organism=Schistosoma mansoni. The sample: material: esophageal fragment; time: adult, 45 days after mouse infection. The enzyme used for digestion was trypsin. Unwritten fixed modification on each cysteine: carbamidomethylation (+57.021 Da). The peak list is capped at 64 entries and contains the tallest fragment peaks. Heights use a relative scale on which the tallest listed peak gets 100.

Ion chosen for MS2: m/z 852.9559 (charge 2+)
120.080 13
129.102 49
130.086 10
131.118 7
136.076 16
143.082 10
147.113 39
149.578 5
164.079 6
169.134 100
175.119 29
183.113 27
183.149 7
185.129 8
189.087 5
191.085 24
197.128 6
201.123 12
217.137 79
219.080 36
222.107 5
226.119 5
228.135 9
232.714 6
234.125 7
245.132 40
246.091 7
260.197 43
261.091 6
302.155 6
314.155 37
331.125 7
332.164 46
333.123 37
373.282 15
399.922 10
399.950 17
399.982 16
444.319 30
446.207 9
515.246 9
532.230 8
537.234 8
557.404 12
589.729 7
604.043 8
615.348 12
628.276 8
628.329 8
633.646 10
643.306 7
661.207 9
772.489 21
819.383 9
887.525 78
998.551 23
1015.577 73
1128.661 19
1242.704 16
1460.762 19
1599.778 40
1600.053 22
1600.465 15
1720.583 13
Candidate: IMSMNLQDSQIAILK (very high)
Formula: C73H129N19O23S2; Error: +1.3 ppm; Matched intensity: 60%; Neutral mass: 1703.897 Da; Stretches of unproven order: I1-M2, S9-Q10
Fragment assignments: 129.102 -> y1-H2O | 130.086 -> y1-NH3 | 147.113 -> y1 | 185.129 -> int. IA | 191.085 -> int. MS-CO | 217.137 -> a2 | 219.080 -> int. MS | 228.135 -> int. NL | 245.132 -> b2 | 246.091 -> int. MN | 260.197 -> y2 | 314.155 -> b3-H2O | 331.125 -> int. QDS | 332.164 -> b3 | 333.123 -> int. SMN | 373.282 -> y3 | 444.319 -> y4 | 446.207 -> int. SMNL | 557.404 -> y5 | 772.489 -> y7 | 887.525 -> y8 | 998.551 -> y9-NH3 | 1015.577 -> y9 | 1128.661 -> y10 | 1242.704 -> y11 | 1460.762 -> y13